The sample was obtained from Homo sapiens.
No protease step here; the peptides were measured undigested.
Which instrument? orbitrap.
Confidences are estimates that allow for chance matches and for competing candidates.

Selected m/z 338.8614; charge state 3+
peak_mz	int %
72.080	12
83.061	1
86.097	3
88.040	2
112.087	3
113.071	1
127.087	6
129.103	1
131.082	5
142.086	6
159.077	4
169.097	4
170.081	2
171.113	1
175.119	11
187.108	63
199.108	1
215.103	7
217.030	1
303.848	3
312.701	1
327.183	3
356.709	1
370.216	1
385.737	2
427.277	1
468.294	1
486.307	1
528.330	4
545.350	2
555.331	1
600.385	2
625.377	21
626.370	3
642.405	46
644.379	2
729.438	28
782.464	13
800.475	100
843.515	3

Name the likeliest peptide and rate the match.
1. DVASPTLRR (0.99)

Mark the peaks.
72.080: imm V
86.097: imm L/I
88.040: a1
112.087: imm R-NH3
131.082: int. AS-CO
159.077: int. AS
171.113: int. VA
175.119: y1
187.108: a2
199.108: int. PT
215.103: b2
312.701: y5-H2O++
356.709: y6-NH3++
427.277: y3-NH3
468.294: int. PTLR
528.330: y4-NH3
545.350: y4
625.377: y5-NH3
642.405: y5
729.438: y6
782.464: y7-H2O
800.475: y7